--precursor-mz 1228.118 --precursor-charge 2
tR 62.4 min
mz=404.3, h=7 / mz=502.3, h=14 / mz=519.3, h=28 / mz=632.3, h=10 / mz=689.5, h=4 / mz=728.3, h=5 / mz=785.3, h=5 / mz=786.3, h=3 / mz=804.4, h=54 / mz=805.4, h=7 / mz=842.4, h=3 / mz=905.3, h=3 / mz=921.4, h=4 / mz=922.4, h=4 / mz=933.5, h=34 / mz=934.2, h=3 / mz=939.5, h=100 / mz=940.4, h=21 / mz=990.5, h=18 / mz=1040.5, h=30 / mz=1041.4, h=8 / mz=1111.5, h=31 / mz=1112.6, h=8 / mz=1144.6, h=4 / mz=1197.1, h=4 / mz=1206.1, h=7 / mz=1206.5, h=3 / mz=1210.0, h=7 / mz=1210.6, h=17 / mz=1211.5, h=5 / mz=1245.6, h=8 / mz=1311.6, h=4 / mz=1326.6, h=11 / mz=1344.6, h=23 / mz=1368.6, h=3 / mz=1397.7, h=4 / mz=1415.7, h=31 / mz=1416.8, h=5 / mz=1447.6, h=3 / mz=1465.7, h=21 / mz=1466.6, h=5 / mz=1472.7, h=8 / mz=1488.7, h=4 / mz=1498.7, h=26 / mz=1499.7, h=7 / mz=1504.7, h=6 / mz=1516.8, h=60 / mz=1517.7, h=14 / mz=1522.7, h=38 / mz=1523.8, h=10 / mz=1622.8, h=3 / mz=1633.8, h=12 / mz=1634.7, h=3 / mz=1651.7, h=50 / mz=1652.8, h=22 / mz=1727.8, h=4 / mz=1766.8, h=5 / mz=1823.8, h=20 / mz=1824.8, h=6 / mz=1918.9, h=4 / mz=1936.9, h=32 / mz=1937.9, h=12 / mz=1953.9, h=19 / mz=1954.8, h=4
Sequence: [TMTpro]-VDLGDEGPGTVATPGGPEPETR - very strong, 99%
Modified residues: a TMTpro tag on the N-terminus | Calculated mass: 2454.2199 Da | Bonds covered: 17 of 21
Fragment assignments:
mz=404.3, h=7, label=b1+ / mz=502.3, h=14, label=y4+ / mz=519.3, h=28, label=b2+ / mz=632.3, h=10, label=b3+ / mz=689.5, h=4, label=b4+ / mz=728.3, h=5, label=y6+ / mz=785.3, h=5, label=y7+ / mz=786.3, h=3, label=y7+ isotope / mz=804.4, h=54, label=b5+ / mz=805.4, h=7, label=b5+ isotope / mz=842.4, h=3, label=y8+ / mz=905.3, h=3, label=unassigned / mz=921.4, h=4, label=y9-H2O+ / mz=922.4, h=4, label=y9-NH3+ / mz=933.5, h=34, label=b6+ / mz=934.2, h=3, label=unassigned / mz=939.5, h=100, label=y9+ / mz=940.4, h=21, label=y9+ isotope / mz=990.5, h=18, label=b7+ / mz=1040.5, h=30, label=y10+ / mz=1041.4, h=8, label=y10+ isotope / mz=1111.5, h=31, label=y11+ / mz=1112.6, h=8, label=y11+ isotope / mz=1144.6, h=4, label=b9+ / mz=1197.1, h=4, label=unassigned / mz=1206.1, h=7, label=unassigned / mz=1206.5, h=3, label=unassigned / mz=1210.0, h=7, label=unassigned / mz=1210.6, h=17, label=y12+ / mz=1211.5, h=5, label=y12+ isotope / mz=1245.6, h=8, label=b10+ / mz=1311.6, h=4, label=y13+ / mz=1326.6, h=11, label=b11-H2O+ / mz=1344.6, h=23, label=b11+ / mz=1368.6, h=3, label=y14+ / mz=1397.7, h=4, label=b12-H2O+ / mz=1415.7, h=31, label=b12+ / mz=1416.8, h=5, label=b12+ isotope / mz=1447.6, h=3, label=y15-H2O+ / mz=1465.7, h=21, label=y15+ / mz=1466.6, h=5, label=y15+ isotope / mz=1472.7, h=8, label=unassigned / mz=1488.7, h=4, label=a13+ / mz=1498.7, h=26, label=b13-H2O+ / mz=1499.7, h=7, label=b13-H2O+ isotope / mz=1504.7, h=6, label=y16-H2O+ / mz=1516.8, h=60, label=b13+ / mz=1517.7, h=14, label=b13+ isotope / mz=1522.7, h=38, label=y16+ / mz=1523.8, h=10, label=y16+ isotope / mz=1622.8, h=3, label=unassigned / mz=1633.8, h=12, label=y17-H2O+ / mz=1634.7, h=3, label=unassigned / mz=1651.7, h=50, label=y17+ / mz=1652.8, h=22, label=unassigned / mz=1727.8, h=4, label=b16+ / mz=1766.8, h=5, label=y18+ / mz=1823.8, h=20, label=y19+ / mz=1824.8, h=6, label=unassigned / mz=1918.9, h=4, label=y20-H2O+ / mz=1936.9, h=32, label=y20+ / mz=1937.9, h=12, label=y20+ isotope / mz=1953.9, h=19, label=b18+ / mz=1954.8, h=4, label=b18+ isotope

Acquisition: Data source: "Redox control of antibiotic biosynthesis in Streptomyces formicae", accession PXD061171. Taxon: Streptomyces formicae. Sample conditions: material: whole-cell biomass; medium: SFM agar; time: 5 days growth. Cleaved with trypsin. Instrument = Orbitrap Eclipse; fragmentation = CID. The fragment scans are low resolution (about ±0.5 m/z).